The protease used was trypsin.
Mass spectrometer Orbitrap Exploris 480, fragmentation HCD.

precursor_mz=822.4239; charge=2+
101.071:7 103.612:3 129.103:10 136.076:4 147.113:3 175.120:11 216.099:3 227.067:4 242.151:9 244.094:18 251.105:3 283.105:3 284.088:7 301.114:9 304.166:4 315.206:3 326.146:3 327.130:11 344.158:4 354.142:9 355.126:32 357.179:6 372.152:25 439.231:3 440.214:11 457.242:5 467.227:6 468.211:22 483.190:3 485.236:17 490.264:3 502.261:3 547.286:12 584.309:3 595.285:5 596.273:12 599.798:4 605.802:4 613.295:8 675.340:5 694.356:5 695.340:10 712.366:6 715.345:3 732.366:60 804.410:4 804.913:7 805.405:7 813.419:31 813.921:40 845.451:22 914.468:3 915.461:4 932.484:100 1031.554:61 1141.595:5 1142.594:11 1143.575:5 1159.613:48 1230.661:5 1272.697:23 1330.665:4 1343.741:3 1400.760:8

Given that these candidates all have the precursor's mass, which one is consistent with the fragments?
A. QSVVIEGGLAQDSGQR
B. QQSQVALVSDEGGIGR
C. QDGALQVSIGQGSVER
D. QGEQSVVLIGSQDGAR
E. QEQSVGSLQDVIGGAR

C, namely QDGALQVSIGQGSVER. Matched b and y ions: 2 for A, 3 for B, 19 for C, 1 for D and 1 for E.

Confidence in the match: 99%
Labelled peaks: 932.484 = y9; 1031.554 = y10; 732.366 = y7; 1159.613 = y11; 813.921 = precursor-H2O(2+)+i; 355.126 = b4-NH3; 813.419 = precursor-H2O(2+); 372.152 = b4; 1272.697 = y12; 468.211 = b5-NH3; 845.451 = y8; 244.094 = b2; 485.236 = b5; 596.273 = b6-NH3; 547.286 = y5; 175.120 = y1; 1142.594 = y11-NH3; 695.340 = b7-NH3; 242.151 = int LQ; 354.142 = b4-H2O; 301.114 = b3; 613.295 = b6; 1400.760 = y14; 284.088 = b3-NH3; 101.071 = a1; 357.179 = int DGAL; 712.366 = b7; 467.227 = b5-H2O; 675.340 = y6; 457.242 = a5; 595.285 = b6-H2O; 694.356 = b7-H2O; 1141.595 = y11-H2O; 304.166 = y2; 227.067 = b2-NH3; 344.158 = a4; 915.461 = y9-NH3; 914.468 = y9-H2O; 715.345 = y7-NH3; 1343.741 = y13; 490.264 = y4; 283.105 = b3-H2O; 216.099 = a2